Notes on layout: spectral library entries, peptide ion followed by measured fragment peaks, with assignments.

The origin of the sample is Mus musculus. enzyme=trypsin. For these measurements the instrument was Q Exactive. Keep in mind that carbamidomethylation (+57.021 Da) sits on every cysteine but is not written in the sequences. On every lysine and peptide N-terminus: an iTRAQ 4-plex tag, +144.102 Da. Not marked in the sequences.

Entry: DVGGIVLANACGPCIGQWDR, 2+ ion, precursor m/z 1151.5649
#1 473.2470 [100] = b4
#2 586.3310 [53] = b5
#3 558.3370 [37] = a5
#4 260.1360 [37] = b1
#5 685.4000 [32] = b6
#6 175.1190 [25] = y1
#7 416.2260 [14] = b3
#8 359.2050 [11] = b2
#9 661.3060 [10] = y5
#10 1504.6379 [9] = y13
#11 188.1500 [9]
#12 1433.6060 [8] = y12
#13 331.2100 [7] = a2
#14 1088.4910 [7] = y9
#15 798.4850 [7] = b7
#16 1617.7330 [7] = y14
#17 1248.5220 [6] = y10
#18 315.1120 [6] = int(CGP)
#19 1087.5380 [6]
#20 1319.5560 [6] = y11
#21 258.0900 [5] = int(PC)
#22 472.2440 [5]
#23 1031.4740 [5] = y8
#24 487.3000 [5]
#25 227.1020 [4]
#26 585.3360 [4]
#27 445.2520 [4] = a4
#28 476.2250 [4] = y3
#29 428.1950 [3] = int(GPCI)
#30 600.3840 [3]
#31 1716.7950 [3] = y15
#32 371.1750 [3] = int(PCI)
#33 857.3590 [3]
#34 374.2150 [3]
#35 136.0760 [3]
#36 657.4060 [3] = a6
#37 459.1990 [3] = y3-17
#38 471.2430 [3]
#39 560.2330 [3]
#40 774.3870 [3] = y6
#41 335.1490 [3]
#42 442.1730 [2]
#43 273.1190 [2] = y2-17
#44 290.1460 [2] = y2
#45 604.2850 [2] = y4
#46 299.1710 [2] = int(LAN)
#47 756.2740 [2]
#48 138.0550 [2]
#49 186.0870 [2] = int(AN)
#50 1071.4620 [2] = y9-17
#51 159.0910 [2] = Imm-W
#52 288.1340 [2]
#53 158.0920 [2] = y1-17
#54 1014.4500 [2] = y8-17
#55 1416.5730 [2] = y12-17
#56 627.2510 [2]
#57 332.1380 [2]
#58 455.2380 [2] = b4-18
#59 390.1660 [2]
#60 259.1330 [2]
#61 556.3330 [2]
#62 684.4040 [2]
#63 487.1930 [2] = int(GQWD)
#64 178.1980 [2]
Confidence: 0.99

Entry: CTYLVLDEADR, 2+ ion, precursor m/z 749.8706
#1 273.1680 [100]
#2 386.2520 [98]
#3 175.1190 [94] = y1
#4 499.3360 [63]
#5 145.1090 [50] = cleaved tag
#6 490.2250 [45] = y4
#7 1354.6331 [44]
#8 305.1400 [36] = b1
#9 291.2150 [35]
#10 277.1440 [29] = a1
#11 582.3730 [28]
#12 357.0940 [28]
#13 1194.6010 [23] = y10
#14 817.4050 [23] = y7
#15 682.3340 [23] = b4
#16 569.2510 [22] = b3
#17 158.0920 [21] = y1-17
#18 428.1310 [20]
#19 1093.5540 [20] = y9
#20 471.3420 [19]
#21 1353.6541 [19]
#22 136.0760 [17] = Imm-Y
#23 358.2570 [17]
#24 930.4880 [16] = y8
#25 305.1610 [16]
#26 393.2240 [15]
#27 120.0810 [14]
#28 245.1730 [14]
#29 476.3020 [14]
#30 361.1820 [13] = y3
#31 392.2610 [13]
#32 718.3370 [13] = y6
#33 600.3850 [12]
#34 992.5500 [11]
#35 541.2570 [10] = a3
#36 525.2260 [10]
#37 732.4150 [9]
#38 110.0710 [9]
#39 406.1880 [9] = b2
#40 321.1560 [9]
#41 404.2990 [8]
#42 781.4050 [8] = b5
#43 404.2080 [8]
#44 259.1530 [8]
#45 981.4730 [8]
#46 605.2530 [8] = y5
#47 471.2100 [8]
#48 475.2990 [7]
#49 385.2680 [7]
#50 531.2920 [7]
#51 425.1490 [6]
#52 162.1360 [6]
#53 548.3180 [6]
#54 273.1190 [6] = y2-17
#55 228.0520 [6]
#56 654.3390 [6] = a4
#57 1193.6160 [5]
#58 502.2290 [5]
#59 738.3830 [5]
#60 183.1490 [5]
#61 1337.6180 [5]
#62 246.1570 [5]
#63 737.3850 [5]
#64 489.2580 [5]
Confidence: 0.99

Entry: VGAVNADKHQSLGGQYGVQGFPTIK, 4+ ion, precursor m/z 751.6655
#1 602.3990 [100] = y4
#2 291.2150 [72] = y1
#3 404.2980 [43] = y2
#4 505.3470 [30] = y3
#5 136.0760 [29] = Imm-Y
#6 875.9760 [28] = b15^2+
#7 372.2360 [24] = b3
#8 771.4120 [24] = b7
#9 145.1090 [22] = cleaved tag
#10 120.0810 [21] = Imm-F
#11 654.8670 [19] = b10^2+
#12 584.3190 [18] = b15^3+
#13 811.9470 [18] = b14^2+
#14 547.3080 [16]
#15 806.4900 [15] = y6
#16 986.0170 [15] = b17^2+
#17 590.8370 [15] = b9^2+
#18 301.7030 [15] = y4^2+
#19 471.3050 [13] = b4
#20 465.9240 [12] = b11^3+
#21 698.3830 [12] = b11^2+
#22 515.3290 [12]
#23 820.4570 [11]
#24 689.3760 [11] = b11-18^2+
#25 436.9130 [11] = b10^3+
#26 574.9890 [11]
#27 186.0870 [10] = int(NA)
#28 783.4360 [10] = b13^2+
#29 861.9800 [10]
#30 917.5280 [9] = y7-17
#31 181.0970 [9] = int(PT-18)
#32 576.8420 [9]
#33 734.3680 [8]
#34 171.1130 [8] = int(AV)
#35 199.1070 [8] = int(PT)
#36 754.9260 [8] = b12^2+
#37 733.3780 [8]
#38 344.2400 [8] = a3
#39 584.3870 [8] = y4-18
#40 585.3510 [8] = b5
#41 101.0710 [8] = Imm-Q
#42 745.9200 [8] = b12-18^2+
#43 522.3090 [8] = b8^2+
#44 957.5080 [8] = b16^2+
#45 749.4680 [8] = y5
#46 740.9280 [8]
#47 175.1190 [7]
#48 656.3840 [7] = b6
#49 228.1820 [7]
#50 110.0710 [7] = Imm-H
#51 1043.6160 [7] = b8
#52 443.3090 [6] = a4
#53 541.6340 [6] = b14^3+
#54 228.1350 [6] = int(VQ)
#55 623.6670 [6]
#56 244.1770 [6] = b1
#57 487.3360 [6] = y3-18
#58 216.1820 [6] = a1
#59 1358.6890 [6]
#60 943.5160 [6]
#61 459.9210 [5]
#62 129.1020 [5]
#63 301.1990 [5] = b2
#64 221.0920 [5] = int(YG)
Confidence: 0.99

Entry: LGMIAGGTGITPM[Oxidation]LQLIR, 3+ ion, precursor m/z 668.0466
#1 822.5220 [100] = y7-64
#2 175.1190 [73] = y1
#3 291.2150 [71]
#4 120.0810 [71]
#5 703.3510 [59]
#6 136.0760 [57]
#7 159.0910 [52]
#8 559.3420 [51] = b4
#9 145.1090 [50] = cleaved tag
#10 446.2560 [48] = b3
#11 341.0180 [42]
#12 642.4280 [42] = y5
#13 110.0710 [40]
#14 263.1060 [39]
#15 129.1020 [38]
#16 443.7630 [37] = y7^2+
#17 886.5210 [37] = y7
#18 902.4890 [36] = b9
#19 342.0170 [35]
#20 630.3770 [34] = b5
#21 450.2140 [34]
#22 468.2700 [32]
#23 359.0280 [31]
#24 949.4910 [30]
#25 923.5650 [29] = y8-64
#26 738.3380 [27]
#27 888.4730 [27]
#28 362.2520 [26]
#29 744.4220 [26] = b7
#30 1079.6331 [24]
#31 130.0650 [23]
#32 555.3620 [22]
#33 966.5490 [22]
#34 817.4460 [21]
#35 245.0950 [21]
#36 447.3180 [21]
#37 892.4640 [20]
#38 356.6980 [19]
#39 686.4300 [19]
#40 199.1800 [18]
#41 197.1280 [18]
#42 157.0970 [18]
#43 924.4140 [18]
#44 816.4340 [18]
#45 503.2750 [17]
#46 102.0550 [17]
#47 272.1590 [17] = int(TGI)
#48 624.2950 [17]
#49 183.1120 [17]
#50 745.9260 [17]
#51 228.1340 [17]
#52 632.3150 [17]
#53 173.0920 [17]
#54 185.1290 [16]
#55 987.5690 [16] = y8
#56 348.2360 [16]
#57 245.0770 [16]
#58 199.1080 [16]
#59 246.1560 [15]
#60 198.0870 [15]
#61 415.2080 [15]
#62 315.2160 [15] = b2
#63 201.1240 [15]
#64 244.0930 [15]
Confidence: 0.99

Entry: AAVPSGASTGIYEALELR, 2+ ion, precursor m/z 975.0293
#1 287.1830 [100] = b2
#2 1563.8000 [56] = y15
#3 386.2520 [50] = b3
#4 358.2570 [45] = a3
#5 216.1460 [28] = b1
#6 490.2780 [22]
#7 581.2870 [21]
#8 288.2030 [19] = y2
#9 175.1190 [18] = y1
#10 601.3660 [17] = y5
#11 259.1880 [15] = a2
#12 145.1090 [14] = cleaved tag
#13 553.2920 [13]
#14 603.3630 [10]
#15 188.1510 [9] = a1
#16 258.1940 [9]
#17 1251.6630 [8] = y11
#18 421.2570 [8]
#19 1063.5770 [7] = y9
#20 1545.7920 [7] = y15-18
#21 893.4750 [6] = y7
#22 1379.7170 [6] = y13
#23 313.1500 [5] = int(PSGA)
#24 643.3420 [5]
#25 1466.7469 [5] = y14
#26 136.0760 [5] = Imm-Y
#27 694.3740 [5]
#28 242.1140 [5] = int(PSG)
#29 271.1760 [4] = y2-17
#30 1164.6281 [4] = y10
#31 230.1980 [4]
#32 730.4130 [4] = y6
#33 291.2150 [4]
#34 666.3780 [4]
#35 158.0920 [4] = y1-17
#36 540.2430 [3]
#37 286.2000 [3]
#38 293.1130 [3] = int(YE)
#39 364.1500 [3] = int(YEA)
#40 286.1810 [3]
#41 1006.5590 [3] = y8
#42 385.2510 [3]
#43 157.0970 [3] = int(PS-28)
#44 417.2460 [3] = y3
#45 653.3250 [3]
#46 530.3290 [3] = y4
#47 1519.7791 [2]
#48 1322.6949 [2] = y12
#49 185.0920 [2] = int(PS)
#50 243.1330 [2] = int(LE)
#51 1034.4790 [2]
#52 671.3380 [2]
#53 1662.8770 [2] = y16
#54 285.1560 [2]
#55 963.4430 [2]
#56 616.3420 [2]
#57 324.1010 [2]
#58 522.2320 [2]
#59 246.1260 [2]
#60 806.3990 [2]
#61 688.3760 [2]
#62 558.2540 [2]
#63 314.1690 [2] = int(EAL)
#64 1827.3781 [2]
Confidence: 0.99

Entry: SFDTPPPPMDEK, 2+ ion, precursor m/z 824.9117
#1 860.4310 [100] = y6
#2 494.2370 [91] = b3
#3 763.3780 [56] = y5
#4 957.4840 [52] = y7
#5 420.2570 [44] = y2
#6 445.2600 [41]
#7 291.2150 [37] = y1
#8 232.1410 [34] = b1
#9 444.2580 [32]
#10 145.1090 [31] = cleaved tag
#11 577.2740 [26] = b4-18
#12 1054.5370 [21] = y8
#13 535.2850 [19] = y3
#14 441.1800 [18] = int(PPMD)
#15 402.2470 [18] = y2-18
#16 434.2010 [14]
#17 126.0550 [13]
#18 430.7190 [13] = y6^2+
#19 379.2100 [12] = b2
#20 538.2310 [12] = int(PPPMD)
#21 195.1130 [12] = int(PP)
#22 528.2990 [11]
#23 204.1460 [11] = a1
#24 546.3080 [10]
#25 216.1460 [10]
#26 595.2850 [9] = b4
#27 396.2360 [9]
#28 842.4200 [9] = y6-18
#29 666.3280 [9] = y4
#30 588.2330 [9]
#31 551.2580 [9]
#32 167.1180 [8] = int(PP-28)
#33 527.2950 [8]
#34 570.2230 [8] = int(PPMDE)
#35 648.3130 [7] = y4-18
#36 199.1080 [7] = int(TP)
#37 329.2310 [7]
#38 279.1330 [7]
#39 674.3270 [7] = b5-18
#40 635.2860 [6] = int(PPPPMD)
#41 545.3060 [6]
#42 175.1190 [6]
#43 479.2450 [6] = y7^2+
#44 228.1820 [6]
#45 692.3380 [6] = b5
#46 423.2060 [5] = int(PPPM)
#47 351.2160 [5] = a2
#48 859.4300 [5]
#49 382.1920 [5]
#50 344.1270 [5] = int(PMD)
#51 422.2520 [5]
#52 260.1360 [5]
#53 493.2350 [4]
#54 171.1130 [4] = int(TP-28)
#55 806.4270 [4]
#56 227.1020 [4]
#57 188.1500 [4]
#58 745.3680 [4] = y5-18
#59 574.3680 [4]
#60 885.4460 [4]
#61 533.2730 [4]
#62 110.0710 [3]
#63 120.0810 [3] = Imm-F
#64 716.3290 [3]
Confidence: 0.99